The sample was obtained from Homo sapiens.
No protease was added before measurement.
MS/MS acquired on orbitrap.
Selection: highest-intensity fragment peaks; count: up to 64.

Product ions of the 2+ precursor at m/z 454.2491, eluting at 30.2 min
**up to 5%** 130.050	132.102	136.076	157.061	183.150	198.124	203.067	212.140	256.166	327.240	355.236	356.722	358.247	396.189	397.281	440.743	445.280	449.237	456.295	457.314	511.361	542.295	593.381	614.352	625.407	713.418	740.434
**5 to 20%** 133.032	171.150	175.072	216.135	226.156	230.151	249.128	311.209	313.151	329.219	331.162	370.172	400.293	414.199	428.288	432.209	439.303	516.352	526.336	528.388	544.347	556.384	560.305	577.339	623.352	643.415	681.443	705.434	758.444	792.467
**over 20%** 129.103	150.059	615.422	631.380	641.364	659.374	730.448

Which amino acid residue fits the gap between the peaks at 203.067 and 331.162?
Gap 128.095: lysine (K), residue mass 128.095.

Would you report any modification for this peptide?
No, none.

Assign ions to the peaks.
150.059: y1 | 249.128: y2 | 577.339: y5 | 705.434: y6 | 792.467: y7 | 203.067: b2 | 331.162: b3 | 432.209: b4 | 560.305: b5 | 659.374: b6 | 758.444: b7 | 313.151: b3-18 | 414.199: b4-18 | 542.295: b5-18 | 641.364: b6-18 | 740.434: b7-18 | 175.072: a2 | 631.380: a6 | 730.448: a7 | 311.209: internal TKV-18 | 327.240: internal KVV | 329.219: internal TKV | 358.247: internal KTK | 428.288: internal TKVV | 445.280: internal SKTK | 457.314: internal KTKV

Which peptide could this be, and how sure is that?
DSKTKVVM
Probability: 0.99

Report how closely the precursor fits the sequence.
Calc. m/z 454.2495, error -0.9 ppm.

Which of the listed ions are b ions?
b2, b3, b4, b5, b6 and b7.